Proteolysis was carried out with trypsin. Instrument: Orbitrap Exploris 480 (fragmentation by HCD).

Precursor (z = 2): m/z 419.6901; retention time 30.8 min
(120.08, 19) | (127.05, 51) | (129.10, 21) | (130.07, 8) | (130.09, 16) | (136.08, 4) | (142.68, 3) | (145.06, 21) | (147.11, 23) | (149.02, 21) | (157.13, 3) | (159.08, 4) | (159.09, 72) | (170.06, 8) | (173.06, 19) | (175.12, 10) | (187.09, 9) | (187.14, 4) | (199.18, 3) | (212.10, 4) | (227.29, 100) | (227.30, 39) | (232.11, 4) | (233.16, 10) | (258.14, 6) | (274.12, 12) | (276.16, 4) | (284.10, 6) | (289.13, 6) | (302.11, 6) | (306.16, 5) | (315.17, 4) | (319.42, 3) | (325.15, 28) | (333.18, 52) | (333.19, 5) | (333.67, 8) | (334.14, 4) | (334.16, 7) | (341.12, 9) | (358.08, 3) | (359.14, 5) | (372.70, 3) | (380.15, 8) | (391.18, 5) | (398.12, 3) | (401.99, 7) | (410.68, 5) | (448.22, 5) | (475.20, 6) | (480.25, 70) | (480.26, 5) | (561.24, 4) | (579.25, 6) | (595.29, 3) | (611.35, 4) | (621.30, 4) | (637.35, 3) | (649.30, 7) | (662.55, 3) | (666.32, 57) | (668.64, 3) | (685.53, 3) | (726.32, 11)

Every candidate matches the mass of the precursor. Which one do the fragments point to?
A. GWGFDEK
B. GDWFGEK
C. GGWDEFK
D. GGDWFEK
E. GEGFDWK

B. How many b and y ions does each candidate match? 3 for A, 9 for B, 2 for C, 3 for D and 5 for E.

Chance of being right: 99%
Matched peaks: 147.11 y1+, 276.16 y2+, 333.18 y3+, 480.25 y4+, 666.32 y5+, 333.67 y5++, 391.18 y6++, 173.06 b2+, 359.14 b3+, 129.10 y1-H2O+, 130.09 y1-NH3+, 258.14 y2-H2O+, 315.17 y3-H2O+, 232.11 y4-NH3++, 649.30 y5-NH3+, 325.15 y5-NH3++, 341.12 b3-H2O+, 145.06 a2+, 410.68 prec-H2O++, 274.12 int DW-CO, 302.11 int DW, 306.16 int WF-CO, 334.14 int FGE, 334.16 int WF, 120.08 imm. F, 159.09 imm. W